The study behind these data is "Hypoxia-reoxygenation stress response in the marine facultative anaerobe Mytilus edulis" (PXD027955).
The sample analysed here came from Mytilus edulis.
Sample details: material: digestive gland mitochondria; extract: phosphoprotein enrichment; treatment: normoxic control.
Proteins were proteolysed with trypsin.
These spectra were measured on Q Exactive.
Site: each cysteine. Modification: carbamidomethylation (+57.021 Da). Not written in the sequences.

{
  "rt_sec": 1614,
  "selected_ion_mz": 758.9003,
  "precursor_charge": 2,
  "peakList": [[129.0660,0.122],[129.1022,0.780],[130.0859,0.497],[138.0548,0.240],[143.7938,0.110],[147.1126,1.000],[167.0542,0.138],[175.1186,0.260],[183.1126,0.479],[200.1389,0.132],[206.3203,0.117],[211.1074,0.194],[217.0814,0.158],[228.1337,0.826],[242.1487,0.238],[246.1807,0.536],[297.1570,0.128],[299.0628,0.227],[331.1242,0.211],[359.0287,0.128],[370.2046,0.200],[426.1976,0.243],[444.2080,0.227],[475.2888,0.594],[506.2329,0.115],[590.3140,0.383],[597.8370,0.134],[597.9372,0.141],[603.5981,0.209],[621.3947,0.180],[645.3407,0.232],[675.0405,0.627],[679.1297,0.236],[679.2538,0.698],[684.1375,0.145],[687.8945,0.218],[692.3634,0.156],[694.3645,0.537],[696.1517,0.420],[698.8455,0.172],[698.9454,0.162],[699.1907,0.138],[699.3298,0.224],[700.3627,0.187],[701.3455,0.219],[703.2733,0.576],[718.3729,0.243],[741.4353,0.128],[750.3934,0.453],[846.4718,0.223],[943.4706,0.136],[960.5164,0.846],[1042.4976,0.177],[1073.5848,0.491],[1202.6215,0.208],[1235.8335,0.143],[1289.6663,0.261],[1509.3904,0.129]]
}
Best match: LNSELNKQDTQVK
Chance of being right: 99%
Modifications: none
Formula: C63H109N19O24
Calculated mass: 1515.7893 Da
Mass error: -2.1 ppm
Share of listed intensity explained: 55%
Bond coverage: 10 of 12
Taxon: Mytilus edulis
Labelled peaks:
ion	m/z
y1-18	129.1022
y1-17	130.0859
y1	147.1126
a2	200.1389
b2-17	211.1074
internal SE	217.0814
b2	228.1337
y2	246.1807
b3-18	297.1570
internal NSE	331.1242
b4-18	426.1976
b4	444.2080
y4	475.2888
y5	590.3140
y11^2	645.3407
y6-18	700.3627
y6-17	701.3455
y6	718.3729
precursor-17^2	750.3934
y7	846.4718
y8-17	943.4706
y8	960.5164
b9	1042.4976
y9	1073.5848
y10	1202.6215
y11	1289.6663